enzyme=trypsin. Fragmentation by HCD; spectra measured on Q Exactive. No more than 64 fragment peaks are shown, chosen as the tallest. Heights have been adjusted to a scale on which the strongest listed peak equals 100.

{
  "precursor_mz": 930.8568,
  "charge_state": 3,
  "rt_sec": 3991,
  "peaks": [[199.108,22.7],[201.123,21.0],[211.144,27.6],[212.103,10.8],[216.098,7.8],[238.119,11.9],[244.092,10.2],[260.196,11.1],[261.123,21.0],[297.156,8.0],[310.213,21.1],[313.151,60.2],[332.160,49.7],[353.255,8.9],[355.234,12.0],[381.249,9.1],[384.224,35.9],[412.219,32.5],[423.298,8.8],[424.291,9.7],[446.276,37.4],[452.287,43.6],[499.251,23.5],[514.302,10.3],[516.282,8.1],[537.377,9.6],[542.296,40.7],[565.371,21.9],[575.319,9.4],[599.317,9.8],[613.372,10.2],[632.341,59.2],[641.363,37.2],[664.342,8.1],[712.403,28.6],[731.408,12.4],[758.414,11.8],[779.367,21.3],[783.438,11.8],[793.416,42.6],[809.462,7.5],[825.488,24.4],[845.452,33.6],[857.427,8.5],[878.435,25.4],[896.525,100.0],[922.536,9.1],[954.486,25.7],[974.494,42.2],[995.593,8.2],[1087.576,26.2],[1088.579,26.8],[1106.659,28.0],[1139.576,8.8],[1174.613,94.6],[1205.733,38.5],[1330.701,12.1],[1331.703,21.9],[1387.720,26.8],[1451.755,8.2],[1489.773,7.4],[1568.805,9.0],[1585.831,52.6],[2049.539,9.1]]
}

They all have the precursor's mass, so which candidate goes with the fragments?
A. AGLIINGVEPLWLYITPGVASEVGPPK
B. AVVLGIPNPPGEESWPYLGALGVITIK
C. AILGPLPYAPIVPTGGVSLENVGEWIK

C fits best.

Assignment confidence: 99%
Peaks accounted for: internal-PT 199.108 | internal-SL 201.123 | internal-PL 211.144 | internal-TGG 216.098 | internal-EN 244.092 | y2 260.196 | internal-PY 261.123 | internal-PIV 310.213 | internal-PTGG 313.151 | internal-PYA 332.160 | b4 355.234 | internal-ILGP 381.249 | internal-PTGGV 412.219 | a5 424.291 | y3 446.276 | b5 452.287 | internal-PTGGVS 499.251 | a6 537.377 | internal-PLPYA 542.296 | b6 565.371 | y4 575.319 | y5 632.341 | internal-PYAPIV 641.363 | y6 731.408 | y15++ 793.416 | b8 825.488 | y7 845.452 | b9 896.525 | y8 974.494 | y9 1087.576 | y9 iso1 1088.579 | b11 1106.659 | y10 1174.613 | b12 1205.733 | y12 1330.701 | y13 1387.720 | y15-NH3 1568.805 | y15 1585.831